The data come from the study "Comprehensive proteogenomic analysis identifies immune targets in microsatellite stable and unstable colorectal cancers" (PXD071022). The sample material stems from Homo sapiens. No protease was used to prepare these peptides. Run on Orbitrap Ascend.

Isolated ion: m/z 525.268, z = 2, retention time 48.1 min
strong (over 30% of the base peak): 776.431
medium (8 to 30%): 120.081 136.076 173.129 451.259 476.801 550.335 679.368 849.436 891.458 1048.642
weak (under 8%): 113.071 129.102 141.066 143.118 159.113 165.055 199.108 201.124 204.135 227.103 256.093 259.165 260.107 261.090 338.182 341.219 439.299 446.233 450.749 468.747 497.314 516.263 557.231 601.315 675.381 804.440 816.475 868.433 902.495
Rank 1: GTDPEVLYR
Confidence: 99%
Intensity explained: 49%
Backbone bonds with an ion: 4 of 8
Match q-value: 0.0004
Measured neutral mass: 1048.521 Da
Order taken from the database: G1-T2, P4-E5, V6-L7, Y8-R9
Annotation: 776.431: y6 | 891.458: y7 | 550.335: y4 | 136.076: imm. Y | 256.093: b3-H2O | 141.066: b2-H2O | 446.233: y7 2+ | 227.103: PE internal | 199.108: PE-CO internal | 338.182: y2 | 516.263: p-H2O 2+